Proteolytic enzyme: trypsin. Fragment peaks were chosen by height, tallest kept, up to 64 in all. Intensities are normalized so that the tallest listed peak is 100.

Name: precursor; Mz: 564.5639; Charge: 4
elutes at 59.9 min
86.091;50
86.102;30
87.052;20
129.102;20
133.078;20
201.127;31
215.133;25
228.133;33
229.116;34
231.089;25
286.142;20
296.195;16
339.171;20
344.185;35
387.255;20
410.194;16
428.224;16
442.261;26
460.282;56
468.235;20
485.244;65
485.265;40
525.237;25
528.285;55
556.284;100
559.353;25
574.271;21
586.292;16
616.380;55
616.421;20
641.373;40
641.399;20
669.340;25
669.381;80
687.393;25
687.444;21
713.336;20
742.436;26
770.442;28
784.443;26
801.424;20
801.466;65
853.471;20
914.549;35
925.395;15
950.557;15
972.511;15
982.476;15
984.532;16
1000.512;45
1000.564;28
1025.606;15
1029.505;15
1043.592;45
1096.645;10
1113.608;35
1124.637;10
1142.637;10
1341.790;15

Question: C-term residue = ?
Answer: Lysine, symbol K.

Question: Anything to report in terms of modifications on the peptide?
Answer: Nope.

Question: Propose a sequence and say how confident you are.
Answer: ARQEAITTELVEINAGVEALK (prob. 99%)

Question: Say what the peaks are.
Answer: y4 = 460.28 | y5 = 559.35 | y6 = 616.38 | y7 = 687.39 | y8 = 801.47 | y9 = 914.55 | y10 = 1043.59 | y11 = 1142.64 | y18 2+ = 950.56 | b4 = 485.24 | b5 = 556.28 | b6 = 669.38 | b7 = 770.44 | b9 = 1000.51 | b10 = 1113.61 | y1-H2O = 129.10 | y4-H2O = 442.26 | y8-NH3 = 784.44 | y10-H2O = 1025.61 | y11-H2O = 1124.64 | b3-NH3 = 339.17 | b4-NH3 = 468.24 | b8-H2O = 853.47 | b9-H2O = 982.48 | a6 = 641.37 | a7 = 742.44 | internal-IN = 228.13 | internal-GVE = 286.14 | internal-TEL = 344.19 | internal-EINA = 428.22